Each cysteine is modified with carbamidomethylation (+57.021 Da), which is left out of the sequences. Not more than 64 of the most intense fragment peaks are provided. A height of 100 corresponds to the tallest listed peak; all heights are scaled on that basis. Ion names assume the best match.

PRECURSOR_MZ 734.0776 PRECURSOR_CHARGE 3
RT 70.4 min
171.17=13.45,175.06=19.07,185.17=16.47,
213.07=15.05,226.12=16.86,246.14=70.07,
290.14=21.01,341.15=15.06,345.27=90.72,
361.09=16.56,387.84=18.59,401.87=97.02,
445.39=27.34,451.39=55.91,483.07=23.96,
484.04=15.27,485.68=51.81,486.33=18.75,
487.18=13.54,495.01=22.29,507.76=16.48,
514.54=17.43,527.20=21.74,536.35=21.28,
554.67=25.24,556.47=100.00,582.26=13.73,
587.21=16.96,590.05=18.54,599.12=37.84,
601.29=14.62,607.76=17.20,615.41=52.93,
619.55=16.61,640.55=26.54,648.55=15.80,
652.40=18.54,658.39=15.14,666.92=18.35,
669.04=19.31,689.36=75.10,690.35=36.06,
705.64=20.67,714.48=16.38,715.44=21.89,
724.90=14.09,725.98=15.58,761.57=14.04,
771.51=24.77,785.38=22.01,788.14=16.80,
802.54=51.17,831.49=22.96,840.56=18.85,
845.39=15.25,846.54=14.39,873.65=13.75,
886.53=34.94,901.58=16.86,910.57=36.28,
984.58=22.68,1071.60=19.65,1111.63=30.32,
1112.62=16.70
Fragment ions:
175.06 y1
246.14 y2
361.09 y3
658.39 y6
771.51 y7
886.53 y8
507.76 y9(2+)
1111.63 y10
556.47 y10(2+)
689.36 b7
345.27 b7(2+)
802.54 b8
401.87 b8(2+)
901.58 b9
451.39 b9(2+)
495.01 b10(2+)
715.44 b14(2+)
1071.60 b11-H2O
536.35 b11-H2O(2+)
690.35 b7 13C
1112.62 y10 13C
ID: HRPAGAVIVSTPQDLALIDAR
Estimated confidence: secure, 99%
Calculated monoisotopic mass: 2199.2124 Da
Precursor mass error: -0.6 ppm
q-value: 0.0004
Observed mass: 2199.211 Da

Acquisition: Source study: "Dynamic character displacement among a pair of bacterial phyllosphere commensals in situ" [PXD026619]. The study's record names Rhizobium sp. Leaf68 and Sphingomonas sp. Leaf257. Cleaved with trypsin. Acquisition details: instrument Orbitrap Fusion, fragmentation HCD. Fragment tolerance: 0.5 m/z.